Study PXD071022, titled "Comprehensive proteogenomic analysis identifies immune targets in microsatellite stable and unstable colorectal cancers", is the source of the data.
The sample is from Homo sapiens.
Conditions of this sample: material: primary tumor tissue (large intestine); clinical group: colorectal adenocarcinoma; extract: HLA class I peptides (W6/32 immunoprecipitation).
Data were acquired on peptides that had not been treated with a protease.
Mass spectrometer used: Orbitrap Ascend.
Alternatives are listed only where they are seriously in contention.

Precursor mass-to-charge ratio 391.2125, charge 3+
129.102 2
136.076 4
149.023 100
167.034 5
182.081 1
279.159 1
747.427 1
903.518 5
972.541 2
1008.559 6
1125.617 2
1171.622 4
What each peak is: 182.08 [y1]; 1008.56 [y8]; 903.52 [b7]; 972.54 [b8-18]; 1171.62 [precursor]; 136.08 [immonium Y]
Putative IDs:
1. YRREAVKSY [toss-up, 55%]
2. YRLVTRNSY [long shot, 35%]